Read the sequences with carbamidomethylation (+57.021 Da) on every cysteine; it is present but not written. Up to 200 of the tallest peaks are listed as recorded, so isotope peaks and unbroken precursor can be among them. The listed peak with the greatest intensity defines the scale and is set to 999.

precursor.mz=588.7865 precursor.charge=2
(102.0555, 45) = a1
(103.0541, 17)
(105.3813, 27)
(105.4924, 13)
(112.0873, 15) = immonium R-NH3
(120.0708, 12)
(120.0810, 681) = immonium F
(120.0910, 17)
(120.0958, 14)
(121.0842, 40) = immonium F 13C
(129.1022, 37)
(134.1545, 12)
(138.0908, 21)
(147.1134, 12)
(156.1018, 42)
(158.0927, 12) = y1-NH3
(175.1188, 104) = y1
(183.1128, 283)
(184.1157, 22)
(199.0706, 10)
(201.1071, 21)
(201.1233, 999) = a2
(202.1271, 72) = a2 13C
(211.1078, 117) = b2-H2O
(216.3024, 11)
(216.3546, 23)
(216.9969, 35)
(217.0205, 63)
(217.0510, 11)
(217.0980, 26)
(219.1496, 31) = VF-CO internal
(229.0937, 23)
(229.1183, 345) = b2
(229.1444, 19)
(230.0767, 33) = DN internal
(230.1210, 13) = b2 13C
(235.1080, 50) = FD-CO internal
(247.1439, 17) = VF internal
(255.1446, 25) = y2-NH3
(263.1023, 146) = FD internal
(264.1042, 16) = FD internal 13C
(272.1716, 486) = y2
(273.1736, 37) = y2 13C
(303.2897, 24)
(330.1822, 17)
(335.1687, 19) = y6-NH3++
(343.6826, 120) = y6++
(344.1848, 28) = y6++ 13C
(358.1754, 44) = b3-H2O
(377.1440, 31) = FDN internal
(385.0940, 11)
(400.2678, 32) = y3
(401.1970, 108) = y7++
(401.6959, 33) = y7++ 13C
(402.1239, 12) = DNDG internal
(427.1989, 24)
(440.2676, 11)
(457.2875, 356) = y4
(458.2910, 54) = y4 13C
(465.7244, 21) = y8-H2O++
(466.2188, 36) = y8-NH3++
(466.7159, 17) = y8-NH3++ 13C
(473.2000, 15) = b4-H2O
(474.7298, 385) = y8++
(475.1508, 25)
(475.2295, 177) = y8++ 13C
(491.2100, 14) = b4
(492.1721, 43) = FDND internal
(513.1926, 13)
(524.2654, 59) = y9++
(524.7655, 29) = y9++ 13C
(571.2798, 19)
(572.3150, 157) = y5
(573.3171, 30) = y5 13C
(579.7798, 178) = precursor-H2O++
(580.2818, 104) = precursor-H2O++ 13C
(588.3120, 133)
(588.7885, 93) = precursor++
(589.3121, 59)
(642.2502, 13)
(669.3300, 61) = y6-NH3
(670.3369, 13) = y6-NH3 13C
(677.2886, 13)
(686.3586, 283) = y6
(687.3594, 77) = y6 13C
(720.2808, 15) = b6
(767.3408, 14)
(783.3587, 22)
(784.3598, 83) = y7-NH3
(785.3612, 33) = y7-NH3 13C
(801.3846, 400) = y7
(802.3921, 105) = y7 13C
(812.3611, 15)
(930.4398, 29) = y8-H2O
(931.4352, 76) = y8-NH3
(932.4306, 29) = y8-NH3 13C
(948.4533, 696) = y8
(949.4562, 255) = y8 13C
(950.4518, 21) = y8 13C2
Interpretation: EVFDNDGKPR
ID confidence: 99%
Formula: C50H77N15O18; Calculated monoisotopic mass: 1175.5571 Da; Precursor error: +1.1 ppm; Bond coverage: 9 of 9; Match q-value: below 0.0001; Source protein: Protein phosphatase 3 catalytic subunit alpha (PPP3CA, Q08209); Protein's organism: Homo sapiens; Order not shown by the fragments: none

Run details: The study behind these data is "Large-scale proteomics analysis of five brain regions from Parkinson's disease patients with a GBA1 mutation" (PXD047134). Sample species: Homo sapiens. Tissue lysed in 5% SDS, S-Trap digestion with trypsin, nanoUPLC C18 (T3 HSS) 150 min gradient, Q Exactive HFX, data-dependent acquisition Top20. Sample details: material: brain tissue; clinical group: idiopathic Parkinson's disease. Digestion was done with trypsin. Fragmentation = HCD.